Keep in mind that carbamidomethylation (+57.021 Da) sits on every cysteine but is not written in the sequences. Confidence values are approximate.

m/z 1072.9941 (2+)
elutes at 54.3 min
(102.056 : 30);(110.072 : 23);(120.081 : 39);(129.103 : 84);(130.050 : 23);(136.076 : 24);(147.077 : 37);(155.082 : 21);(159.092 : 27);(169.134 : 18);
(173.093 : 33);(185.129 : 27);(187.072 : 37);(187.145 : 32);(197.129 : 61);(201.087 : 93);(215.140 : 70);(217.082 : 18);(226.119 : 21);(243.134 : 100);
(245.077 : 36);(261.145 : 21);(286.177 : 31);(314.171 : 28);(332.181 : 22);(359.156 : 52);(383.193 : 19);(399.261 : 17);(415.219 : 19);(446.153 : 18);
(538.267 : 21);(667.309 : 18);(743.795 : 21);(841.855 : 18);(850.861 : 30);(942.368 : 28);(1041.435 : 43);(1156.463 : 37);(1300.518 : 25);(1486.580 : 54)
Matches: {"KFFDECDVDGSGEITLAEL": "99%"}
PTMs: only the fixed ones; Chemical formula: C93H141N21O35S; Precursor mass error: +5.4 ppm; Intensity explained: 48%; Bond coverage: 10 of 18; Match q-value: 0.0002; Protein: Uncharacterized protein (BOX15_Mlig025708g1, A0A267GP30); Position in protein: 9-27; Stretches of unproven order: K1-D4, C6-D7, G10-S11, G12-E13, I14-T15, E18-L19
Fragment assignments: y2 = 261.145; y3 = 332.181; b4 = 538.267; b5 = 667.309; b7 = 942.368; b8 = 1041.435; b9 = 1156.463; b11 = 1300.518; b13 = 1486.580; b13^2 = 743.795; b15^2 = 850.861; y2-H2O = 243.134; y3-H2O = 314.171; b15-H2O^2 = 841.855; int(TLA) = 286.177; int(VDGS) = 359.156; int(ITLA) = 399.261; int(TLAE) = 415.219; Imm-E = 102.056; Imm-F = 120.081

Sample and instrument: Sample organism: Macrostomum lignano. Recorded for this sample: strain: DV1; material: tail tissue; extract: deglycosylated. enzyme=Lys-N. Fragmentation: HCD; instrument: Q Exactive.